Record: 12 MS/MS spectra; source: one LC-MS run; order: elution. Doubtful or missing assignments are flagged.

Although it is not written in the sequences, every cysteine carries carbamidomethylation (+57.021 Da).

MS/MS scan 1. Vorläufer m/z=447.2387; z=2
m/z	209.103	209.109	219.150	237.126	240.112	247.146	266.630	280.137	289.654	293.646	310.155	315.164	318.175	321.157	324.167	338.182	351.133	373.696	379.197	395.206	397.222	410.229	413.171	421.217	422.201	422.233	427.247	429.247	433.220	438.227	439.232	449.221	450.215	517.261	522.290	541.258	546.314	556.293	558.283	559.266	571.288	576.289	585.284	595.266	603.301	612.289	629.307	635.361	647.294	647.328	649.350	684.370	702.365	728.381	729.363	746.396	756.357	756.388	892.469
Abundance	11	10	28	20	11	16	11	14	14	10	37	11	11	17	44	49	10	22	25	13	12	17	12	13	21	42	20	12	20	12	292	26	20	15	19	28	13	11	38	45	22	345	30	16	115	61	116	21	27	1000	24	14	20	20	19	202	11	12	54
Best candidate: FVAHTYR, probability 99%
Mods: none
Explained intensity: 70%
Bonds covered: 5 of 6
Interpreted peaks: y2 at 338.182; y3 at 439.232; y4 at 576.289; y5 at 647.328; y5(2+) at 324.167; y6 at 746.396; y6(2+) at 373.696; b2 at 247.146; b5 at 556.293; y2-NH3 at 321.157; y3-H2O at 421.217; y3-NH3 at 422.201; y4-H2O at 558.283; y4-NH3 at 559.266; y4-NH3(2+) at 280.137; y5-H2O(2+) at 315.164; y6-H2O at 728.381; y6-NH3 at 729.363; a2 at 219.150; parent-H2O(2+) at 438.227; int AH at 209.103

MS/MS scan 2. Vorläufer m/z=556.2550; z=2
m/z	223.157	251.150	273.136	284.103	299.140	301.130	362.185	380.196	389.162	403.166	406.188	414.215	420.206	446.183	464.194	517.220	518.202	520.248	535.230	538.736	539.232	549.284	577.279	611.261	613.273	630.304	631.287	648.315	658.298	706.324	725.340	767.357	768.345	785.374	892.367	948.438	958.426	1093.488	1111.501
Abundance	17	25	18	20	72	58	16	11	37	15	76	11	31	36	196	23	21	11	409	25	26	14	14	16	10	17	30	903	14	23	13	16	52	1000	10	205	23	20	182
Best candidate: YYHLECAR, probability 99%
Mods: only the fixed ones
Explained intensity: 94%
Bonds covered: 5 of 7
Interpreted peaks: y3 at 406.188; y4 at 535.230; y5 at 648.315; y6 at 785.374; y7 at 948.438; b3 at 464.194; b4 at 577.279; b5 at 706.324; y3-NH3 at 389.162; y4-H2O at 517.220; y4-NH3 at 518.202; y5-H2O at 630.304; y5-NH3 at 631.287; y6-H2O at 767.357; y6-NH3 at 768.345; b3-H2O at 446.183; a2 at 299.140; a4 at 549.284; parent at 1111.501; int HL-CO at 223.157; int HL at 251.150; int YH-CO at 273.136; int YH at 301.130; int HLE-H2O at 362.185; int HLE at 380.196; int LEC at 403.166; int YHL at 414.215

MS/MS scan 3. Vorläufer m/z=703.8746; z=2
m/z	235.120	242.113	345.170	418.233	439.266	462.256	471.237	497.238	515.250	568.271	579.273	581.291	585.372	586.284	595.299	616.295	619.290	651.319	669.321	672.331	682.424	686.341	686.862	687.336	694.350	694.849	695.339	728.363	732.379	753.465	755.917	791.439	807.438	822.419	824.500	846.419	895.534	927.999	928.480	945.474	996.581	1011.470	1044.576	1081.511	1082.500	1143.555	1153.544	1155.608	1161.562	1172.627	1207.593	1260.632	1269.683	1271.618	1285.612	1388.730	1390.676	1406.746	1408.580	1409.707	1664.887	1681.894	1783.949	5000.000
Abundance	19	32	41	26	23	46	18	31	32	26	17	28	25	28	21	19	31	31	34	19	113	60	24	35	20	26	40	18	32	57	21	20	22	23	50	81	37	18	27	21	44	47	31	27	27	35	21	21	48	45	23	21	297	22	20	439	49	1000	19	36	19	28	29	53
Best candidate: HPQAGQLNVTDVK, probability 99%
Mods: none
Explained intensity: 50%
Bonds covered: 9 of 12
Interpreted peaks: y4 at 462.256; y10 at 1044.576; y11 at 1172.627; y12 at 1269.683; b2 at 235.120; b6 at 619.290; b7 at 732.379; b8 at 846.419; b9 at 945.474; b11 at 1161.562; b11(2+) at 581.291; b12 at 1260.632; y11-NH3 at 1155.608; b3-H2O at 345.170; b9-NH3 at 928.480; b10-NH3(2+) at 515.250; b11-H2O at 1143.555; parent at 1406.746

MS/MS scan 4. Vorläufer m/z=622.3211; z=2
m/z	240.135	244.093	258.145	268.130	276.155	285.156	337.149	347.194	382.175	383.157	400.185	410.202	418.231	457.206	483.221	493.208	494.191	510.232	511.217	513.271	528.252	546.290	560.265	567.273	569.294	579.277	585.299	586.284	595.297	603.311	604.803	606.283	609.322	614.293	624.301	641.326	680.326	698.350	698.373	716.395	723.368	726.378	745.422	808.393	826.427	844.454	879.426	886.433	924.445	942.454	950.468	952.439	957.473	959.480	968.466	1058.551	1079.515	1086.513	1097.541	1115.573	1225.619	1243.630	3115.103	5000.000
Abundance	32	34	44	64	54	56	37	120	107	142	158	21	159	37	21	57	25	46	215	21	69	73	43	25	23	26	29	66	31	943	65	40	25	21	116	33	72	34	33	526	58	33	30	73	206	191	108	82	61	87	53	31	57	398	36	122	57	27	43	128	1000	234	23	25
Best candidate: QGVDQLGQAAEK, probability 99%
Mods: none
Explained intensity: 65%
Bonds covered: 10 of 11
Interpreted peaks: y2 at 276.155; y3 at 347.194; y4 at 418.231; y5 at 546.290; y6 at 603.311; y7 at 716.395; y8 at 844.454; y9 at 959.480; y10 at 1058.551; y11 at 1115.573; b3 at 285.156; b4 at 400.185; b6 at 641.326; b7 at 698.350; y2-H2O at 258.145; y6-H2O at 585.299; y6-NH3 at 586.284; y9-NH3 at 942.454; b3-NH3 at 268.130; b4-H2O at 382.175; b4-NH3 at 383.157; b5-H2O at 510.232; b5-NH3 at 511.217; b6-NH3 at 624.301; b8-H2O at 808.393; b9-H2O at 879.426; b10-H2O at 950.468; b11-H2O at 1079.515; parent at 1243.630; int DQ at 244.093
Probably co-isolated: ASEAYNYVAEK, charge 2, m/z 622.80; its peaks: y5 at 609.322; y6 at 723.368; y7 at 886.433; y8 at 957.473; y9 at 1086.513

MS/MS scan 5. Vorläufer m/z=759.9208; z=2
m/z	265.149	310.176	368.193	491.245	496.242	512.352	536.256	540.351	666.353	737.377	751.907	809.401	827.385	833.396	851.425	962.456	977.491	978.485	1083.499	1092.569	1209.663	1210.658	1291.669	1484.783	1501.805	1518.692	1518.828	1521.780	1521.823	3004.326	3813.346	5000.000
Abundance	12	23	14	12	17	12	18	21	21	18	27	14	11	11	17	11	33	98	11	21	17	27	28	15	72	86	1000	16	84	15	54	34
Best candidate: KVAQIQNAGLGEYK, probability 90%
Mods: none
Explained intensity: 64%
Bonds covered: 8 of 13
Interpreted peaks: y2 at 310.176; y4 at 496.242; y6 at 666.353; y7 at 737.377; y8 at 851.425; y10 at 1092.569; y12 at 1291.669; b5 at 540.351; b12 at 1209.663; y9-NH3 at 962.456; a5 at 512.352; parent at 1518.828

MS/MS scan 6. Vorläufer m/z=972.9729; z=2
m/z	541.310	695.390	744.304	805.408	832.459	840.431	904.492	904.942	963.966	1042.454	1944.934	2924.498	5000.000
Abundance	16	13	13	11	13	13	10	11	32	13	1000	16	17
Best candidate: HEAFEEEVAAHHNAVVR, probability 60%
Interpreted peaks: y6 at 695.390; y7 at 832.459; b9 at 1042.454; y5-NH3 at 541.310; parent-H2O(2+) at 963.966; parent at 1944.934

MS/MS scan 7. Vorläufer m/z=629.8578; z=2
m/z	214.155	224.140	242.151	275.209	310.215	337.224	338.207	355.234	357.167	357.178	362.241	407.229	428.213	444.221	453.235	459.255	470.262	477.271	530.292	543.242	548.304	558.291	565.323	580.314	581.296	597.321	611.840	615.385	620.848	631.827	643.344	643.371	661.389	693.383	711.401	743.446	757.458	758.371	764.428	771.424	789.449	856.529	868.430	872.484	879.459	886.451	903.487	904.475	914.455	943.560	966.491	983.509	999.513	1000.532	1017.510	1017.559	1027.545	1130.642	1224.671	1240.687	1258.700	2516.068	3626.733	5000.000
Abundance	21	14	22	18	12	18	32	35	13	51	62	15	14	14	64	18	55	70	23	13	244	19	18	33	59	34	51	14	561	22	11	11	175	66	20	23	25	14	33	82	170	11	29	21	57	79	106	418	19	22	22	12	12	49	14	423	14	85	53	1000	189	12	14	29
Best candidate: QLIDQIADSKK, probability 99%
Mods: none
Explained intensity: 62%
Bonds covered: 9 of 10
From protein: Uncharacterized protein (XAT740_LOCUS32803, A0A815J1Q7)
Position in protein: 88-98
Interpreted peaks: y2 at 275.209; y3 at 362.241; y4 at 477.271; y5 at 548.304; y6 at 661.389; y7 at 789.449; y8 at 904.475; y9 at 1017.559; y10 at 1130.642; b2 at 242.151; b3 at 355.234; b4 at 470.262; b6 at 711.401; y4-H2O at 459.255; y5-H2O at 530.292; y6-H2O at 643.371; y9-NH3 at 1000.532; b2-H2O at 224.140; b3-H2O at 337.224; b3-NH3 at 338.207; b4-NH3 at 453.235; b5-H2O at 580.314; b5-NH3 at 581.296; b7-H2O at 764.428; b8-H2O at 879.459; b9-H2O at 966.491; a2 at 214.155; parent-H2O(2+) at 620.848; parent at 1258.700; int IDQ at 357.178; int DQIA at 428.213

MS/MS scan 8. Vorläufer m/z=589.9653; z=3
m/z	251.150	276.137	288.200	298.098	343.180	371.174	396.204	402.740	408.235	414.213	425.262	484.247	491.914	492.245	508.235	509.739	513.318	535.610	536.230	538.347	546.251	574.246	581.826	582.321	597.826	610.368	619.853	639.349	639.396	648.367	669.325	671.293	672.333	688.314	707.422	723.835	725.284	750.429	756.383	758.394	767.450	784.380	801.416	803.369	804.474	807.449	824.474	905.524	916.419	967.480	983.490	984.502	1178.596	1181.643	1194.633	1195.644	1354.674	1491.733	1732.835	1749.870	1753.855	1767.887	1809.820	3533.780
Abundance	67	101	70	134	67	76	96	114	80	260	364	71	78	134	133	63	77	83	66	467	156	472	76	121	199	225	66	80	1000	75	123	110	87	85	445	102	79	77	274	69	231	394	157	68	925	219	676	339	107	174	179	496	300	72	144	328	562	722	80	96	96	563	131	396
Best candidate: YLHCPLCGQTLHIR, probability 99%
Mods: only the fixed ones
Explained intensity: 61%
Bonds covered: 12 of 13
Interpreted peaks: y2 at 288.200; y3 at 425.262; y4 at 538.347; y5 at 639.396; y6 at 767.450; y7 at 824.474; y8 at 984.502; y10 at 1194.633; y10(2+) at 597.826; y11 at 1354.674; y12 at 1491.733; y13(3+) at 535.610; b3 at 414.213; b4 at 574.246; b5 at 671.293; b6 at 784.380; y3-NH3 at 408.235; y6-NH3 at 750.429; y7-NH3 at 807.449; y8-NH3 at 967.480; y8-NH3(2+) at 484.247; y11-NH3(2+) at 669.325; b3-H2O at 396.204; a4 at 546.251; a6 at 756.383; parent at 1767.887; int LH at 251.150; int HC at 298.098; int CPL at 371.174; int LHCP at 508.235

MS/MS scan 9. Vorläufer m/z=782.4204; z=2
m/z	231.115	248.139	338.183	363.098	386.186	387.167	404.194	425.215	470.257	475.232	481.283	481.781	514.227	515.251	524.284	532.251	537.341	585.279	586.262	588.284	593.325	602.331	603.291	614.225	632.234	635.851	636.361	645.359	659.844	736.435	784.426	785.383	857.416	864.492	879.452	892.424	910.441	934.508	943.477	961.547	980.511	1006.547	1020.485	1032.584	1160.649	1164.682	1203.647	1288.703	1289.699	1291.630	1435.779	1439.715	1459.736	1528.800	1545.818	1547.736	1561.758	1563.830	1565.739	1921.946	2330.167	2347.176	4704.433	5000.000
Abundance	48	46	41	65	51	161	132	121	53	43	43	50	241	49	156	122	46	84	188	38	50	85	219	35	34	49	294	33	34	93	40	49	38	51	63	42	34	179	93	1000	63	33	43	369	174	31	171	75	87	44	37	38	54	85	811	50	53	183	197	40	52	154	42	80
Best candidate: QFQQAPQVIVSYR, probability 99%
Mods: none
Explained intensity: 50%
Bonds covered: 10 of 12
Interpreted peaks: y2 at 338.183; y3 at 425.215; y4 at 524.284; y6 at 736.435; y7 at 864.492; y8 at 961.547; y8(2+) at 481.283; y9 at 1032.584; y10 at 1160.649; y11 at 1288.703; y12 at 1435.779; b3 at 404.194; b4 at 532.251; b5 at 603.291; y11-H2O(2+) at 635.851; b3-H2O at 386.186; b3-NH3 at 387.167; b5-H2O at 585.279; b5-NH3 at 586.262; b8-NH3 at 910.441; a2 at 248.139; parent at 1563.830; int FQQA at 475.232; int PQVIV at 537.341; y8(2+) iso1 at 481.781; y11 iso1 at 1289.699

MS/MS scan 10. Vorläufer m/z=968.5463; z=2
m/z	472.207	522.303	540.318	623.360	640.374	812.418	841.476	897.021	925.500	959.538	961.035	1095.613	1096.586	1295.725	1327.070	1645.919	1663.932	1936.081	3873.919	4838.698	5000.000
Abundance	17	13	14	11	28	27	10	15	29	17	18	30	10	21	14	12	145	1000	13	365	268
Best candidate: GSKPGLTSIAVINLIHCR, probability 90%
Mods: only the fixed ones
Explained intensity: 64%
Bonds covered: 7 of 17
Interpreted peaks: y3 at 472.207; y6 at 812.418; y7 at 925.500; y9 at 1095.613; y11 at 1295.725; y15 at 1663.932; b6 at 540.318; b9 at 841.476; y15-H2O at 1645.919; b6-H2O at 522.303; parent-H2O(2+) at 959.538; parent at 1936.081

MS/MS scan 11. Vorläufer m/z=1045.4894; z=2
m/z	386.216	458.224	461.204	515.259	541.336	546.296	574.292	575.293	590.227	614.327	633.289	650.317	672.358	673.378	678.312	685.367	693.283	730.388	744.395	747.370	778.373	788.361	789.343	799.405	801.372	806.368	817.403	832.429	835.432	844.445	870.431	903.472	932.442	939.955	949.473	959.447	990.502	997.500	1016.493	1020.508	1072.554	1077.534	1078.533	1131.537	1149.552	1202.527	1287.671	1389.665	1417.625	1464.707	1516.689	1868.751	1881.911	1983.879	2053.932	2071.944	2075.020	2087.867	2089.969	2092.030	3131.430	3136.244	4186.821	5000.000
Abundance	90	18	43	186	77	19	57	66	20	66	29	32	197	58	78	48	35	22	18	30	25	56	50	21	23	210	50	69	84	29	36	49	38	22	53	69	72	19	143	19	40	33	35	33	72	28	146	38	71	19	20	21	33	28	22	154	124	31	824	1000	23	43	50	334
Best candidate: SPFEIVGSAENPDLNTEDR, probability 90%
Mods: none
Explained intensity: 24%
Bonds covered: 8 of 18
Interpreted peaks: y6 at 747.370; y8 at 959.447; y10 at 1202.527; y13 at 1417.625; y14 at 1516.689; b4 at 461.204; b5 at 574.292; b7 at 730.388; b8 at 817.403; b11 at 1131.537; b8-H2O at 799.405; b9-H2O at 870.431; a5 at 546.296; parent at 2089.969

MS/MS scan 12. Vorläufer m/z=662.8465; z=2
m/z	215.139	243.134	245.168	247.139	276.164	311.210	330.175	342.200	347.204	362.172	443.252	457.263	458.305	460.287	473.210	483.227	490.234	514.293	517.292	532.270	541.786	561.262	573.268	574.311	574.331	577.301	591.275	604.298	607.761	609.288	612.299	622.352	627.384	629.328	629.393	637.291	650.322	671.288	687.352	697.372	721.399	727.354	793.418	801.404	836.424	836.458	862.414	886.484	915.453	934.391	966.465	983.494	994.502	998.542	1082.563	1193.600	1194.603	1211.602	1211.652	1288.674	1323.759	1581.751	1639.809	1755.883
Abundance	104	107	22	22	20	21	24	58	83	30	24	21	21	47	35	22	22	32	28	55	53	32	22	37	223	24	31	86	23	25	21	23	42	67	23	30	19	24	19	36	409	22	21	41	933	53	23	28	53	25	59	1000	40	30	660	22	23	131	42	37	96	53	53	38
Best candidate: LEVFDFNLATR, probability 99%
Mods: none
Explained intensity: 73%
Bonds covered: 9 of 10
Interpreted peaks: y2 at 276.164; y3 at 347.204; y4 at 460.287; y5 at 574.331; y6 at 721.399; y7 at 836.424; y8 at 983.494; y9 at 1082.563; y9(2+) at 541.786; y10 at 1211.602; b2 at 243.134; b3 at 342.200; b5 at 604.298; y3-NH3 at 330.175; y8-NH3 at 966.465; y10-H2O at 1193.600; a2 at 215.139; int VFD at 362.172; y10-H2O iso1 at 1194.603

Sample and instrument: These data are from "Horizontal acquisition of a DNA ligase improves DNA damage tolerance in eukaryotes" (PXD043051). Sample source (organism): Adineta vaga. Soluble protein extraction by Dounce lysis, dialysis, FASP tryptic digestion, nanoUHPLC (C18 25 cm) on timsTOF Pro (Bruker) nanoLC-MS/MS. Proteins were digested with trypsin. Analysis was carried out on timsTOF Pro.